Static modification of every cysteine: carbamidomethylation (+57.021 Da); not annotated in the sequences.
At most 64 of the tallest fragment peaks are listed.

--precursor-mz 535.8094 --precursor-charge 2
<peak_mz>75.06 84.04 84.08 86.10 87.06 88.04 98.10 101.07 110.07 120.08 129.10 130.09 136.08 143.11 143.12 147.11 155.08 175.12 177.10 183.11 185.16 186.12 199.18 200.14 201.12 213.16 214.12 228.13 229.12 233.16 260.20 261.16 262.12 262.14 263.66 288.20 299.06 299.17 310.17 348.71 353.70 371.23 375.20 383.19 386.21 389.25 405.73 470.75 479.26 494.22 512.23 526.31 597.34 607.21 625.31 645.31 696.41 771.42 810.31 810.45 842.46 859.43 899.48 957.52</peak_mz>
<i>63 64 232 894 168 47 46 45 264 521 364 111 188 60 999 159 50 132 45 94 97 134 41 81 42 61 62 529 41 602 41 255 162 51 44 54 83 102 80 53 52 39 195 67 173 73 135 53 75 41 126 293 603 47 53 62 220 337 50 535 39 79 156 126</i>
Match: LFNVAHTLR, probability 0.99
Elemental formula: C49H79N15O12; Monoisotopic mass: 1069.6033 Da; Precursor error: +0.9 ppm; Backbone bonds with an ion: 8 of 8; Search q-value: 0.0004; Taxon: Homo sapiens; Neutral mass: 1069.604 Da; Termini: one end was not made by the enzyme; Order taken from the database: none
Peak assignments:
ion	m/z
imm(L/I)	86.10
imm(N)	87.06
imm(H)	110.07
imm(F)	120.08
y1	175.12
int NV-CO	186.12
int NV	214.12
a2	233.16
b2	261.16
int FN	262.12
y4 2+	263.66
y2	288.20
y5 2+	299.17
y6 2+	348.71
b3	375.20
y3	389.25
y7 2+	405.73
y8-NH3 2+	470.75
y8 2+	479.26
y4	526.31
y5	597.34
y6	696.41
y7	810.45
y8	957.52

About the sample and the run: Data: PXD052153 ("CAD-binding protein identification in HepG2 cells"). Taxonomy: Homo sapiens. The study asks how CAD (trifunctional carbamoyl-phosphate synthase, aspartate transcarbamoylase, dihydroorotase) promotes cancer cell proliferation. FLAG-tagged CAD was affinity-purified from stably expressing HepG2 cells, and co-purifying proteins were identified by tandem mass spectrometry. The sample: strain: HepG2; material: cell lysate; genotype: stable expression of FLAG-tagged CAD; treatment: pull-down with bait FLAG-CAD; extract: anti-FLAG M2 affinity purification, on-bead tryptic digest. Protease used: trypsin. How were the spectra acquired? On Q Exactive, using HCD.